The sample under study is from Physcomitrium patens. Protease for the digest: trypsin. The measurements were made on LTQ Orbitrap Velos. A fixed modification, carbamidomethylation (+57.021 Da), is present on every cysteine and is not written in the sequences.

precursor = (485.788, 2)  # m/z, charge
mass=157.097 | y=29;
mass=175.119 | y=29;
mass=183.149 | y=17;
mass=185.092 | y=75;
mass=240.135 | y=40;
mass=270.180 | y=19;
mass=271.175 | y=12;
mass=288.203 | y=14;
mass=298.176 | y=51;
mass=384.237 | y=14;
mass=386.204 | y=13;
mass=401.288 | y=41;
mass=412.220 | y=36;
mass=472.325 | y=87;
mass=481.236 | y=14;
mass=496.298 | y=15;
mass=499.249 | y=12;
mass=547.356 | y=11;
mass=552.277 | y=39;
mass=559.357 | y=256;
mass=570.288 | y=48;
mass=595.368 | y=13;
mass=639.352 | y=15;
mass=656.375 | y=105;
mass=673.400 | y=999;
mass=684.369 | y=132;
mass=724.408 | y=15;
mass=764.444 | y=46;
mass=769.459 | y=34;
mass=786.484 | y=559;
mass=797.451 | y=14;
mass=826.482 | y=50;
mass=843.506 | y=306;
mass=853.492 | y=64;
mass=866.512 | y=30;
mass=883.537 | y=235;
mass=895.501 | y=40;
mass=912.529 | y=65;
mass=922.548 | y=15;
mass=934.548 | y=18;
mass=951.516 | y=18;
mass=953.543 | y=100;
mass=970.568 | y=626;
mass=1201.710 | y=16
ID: SPLNSAILR
Est. probability: 75%
Interpreted peaks:
673.40,y6
970.57,precursor
786.48,y7
559.36,y5
883.54,y8
656.38,y6-NH3
472.33,y4
185.09,b2
298.18,b3
570.29,b6
401.29,y3
552.28,b6-H2O
412.22,b4
769.46,y7-NH3
866.51,y8-NH3
157.10,a2
175.12,y1
270.18,a3
481.24,b5-H2O
288.20,y2
386.20,internal LNSA
499.25,b5
271.18,y2-NH3